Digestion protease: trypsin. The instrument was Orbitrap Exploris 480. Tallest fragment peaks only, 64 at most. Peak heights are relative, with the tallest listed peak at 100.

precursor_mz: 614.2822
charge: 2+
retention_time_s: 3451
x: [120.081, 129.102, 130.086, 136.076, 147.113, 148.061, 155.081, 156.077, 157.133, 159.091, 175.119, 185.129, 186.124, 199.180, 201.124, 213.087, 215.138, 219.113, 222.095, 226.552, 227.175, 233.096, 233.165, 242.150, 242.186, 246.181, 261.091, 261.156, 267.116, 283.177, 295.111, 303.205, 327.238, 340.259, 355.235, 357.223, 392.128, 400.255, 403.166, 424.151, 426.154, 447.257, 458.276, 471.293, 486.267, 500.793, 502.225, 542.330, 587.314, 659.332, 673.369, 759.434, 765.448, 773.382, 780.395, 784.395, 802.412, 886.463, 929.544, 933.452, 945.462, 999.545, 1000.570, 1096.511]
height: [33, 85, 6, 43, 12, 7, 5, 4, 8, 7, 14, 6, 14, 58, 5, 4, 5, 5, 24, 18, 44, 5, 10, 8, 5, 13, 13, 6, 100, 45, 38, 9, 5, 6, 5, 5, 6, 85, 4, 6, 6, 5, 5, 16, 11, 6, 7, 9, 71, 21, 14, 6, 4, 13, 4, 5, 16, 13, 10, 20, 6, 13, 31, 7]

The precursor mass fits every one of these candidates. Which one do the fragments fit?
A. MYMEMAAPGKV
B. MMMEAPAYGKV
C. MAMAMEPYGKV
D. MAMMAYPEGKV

Candidate A. The counts of b and y ions that match are 11 for A, 3 for B, 3 for C and 3 for D.

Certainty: near certain, 99%
Fragment ions: 246.18 is y2 | 303.21 is y3 | 400.26 is y4 | 471.29 is y5 | 542.33 is y6 | 673.37 is y7 | 802.41 is y8 | 933.45 is y9 | 1096.51 is y10 | 295.11 is b2 | 426.15 is b3 | 784.40 is y8-18 | 267.12 is a2 | 283.18 is int(PGK) | 392.13 is int(MEM) | 403.17 is int(EMAA) | 424.15 is int(YME) | 136.08 is Imm-Y